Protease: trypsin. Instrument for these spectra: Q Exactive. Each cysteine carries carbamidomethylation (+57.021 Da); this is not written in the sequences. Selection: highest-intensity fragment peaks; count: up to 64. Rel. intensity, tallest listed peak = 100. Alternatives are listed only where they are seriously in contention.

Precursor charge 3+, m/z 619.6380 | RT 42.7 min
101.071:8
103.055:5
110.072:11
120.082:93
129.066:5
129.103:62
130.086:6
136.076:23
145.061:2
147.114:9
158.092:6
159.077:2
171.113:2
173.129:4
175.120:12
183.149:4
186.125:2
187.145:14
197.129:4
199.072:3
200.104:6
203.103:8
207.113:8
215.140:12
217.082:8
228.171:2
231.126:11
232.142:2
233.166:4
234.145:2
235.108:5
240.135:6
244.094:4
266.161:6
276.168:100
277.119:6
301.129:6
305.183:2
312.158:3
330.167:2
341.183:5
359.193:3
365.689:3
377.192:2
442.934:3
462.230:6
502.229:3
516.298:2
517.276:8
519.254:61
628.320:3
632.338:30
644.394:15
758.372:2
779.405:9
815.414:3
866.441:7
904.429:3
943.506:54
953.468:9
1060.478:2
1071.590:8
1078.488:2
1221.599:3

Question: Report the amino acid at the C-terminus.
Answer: Residue: arginine (R).

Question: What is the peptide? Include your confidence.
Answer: KHYAQFESSFLGADTR, 0.99

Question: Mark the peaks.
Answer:
mz,ion
175.120,y(1)
276.168,y(2)
462.230,y(4)
519.254,y(5)
632.338,y(6)
779.405,y(7)
866.441,y(8)
953.468,y(9)
266.161,b(2)
628.320,b(5)
904.429,b(7)
1078.488,b(9)
158.092,y(1)-NH3
502.229,y(5)-NH3
758.372,b(6)-NH3
1060.478,b(9)-H2O
129.066,internal GA
171.113,internal LG
199.072,internal ES-H2O
200.104,internal AQ
207.113,internal YA-CO
217.082,internal ES
235.108,internal YA
244.094,internal GAD
277.119,internal FE
301.129,internal HY
101.071,imm. Q
110.072,imm. H
120.082,imm. F
136.076,imm. Y

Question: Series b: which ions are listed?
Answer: b2, b5, b7 and b9.

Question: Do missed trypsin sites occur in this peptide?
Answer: 1: after K1.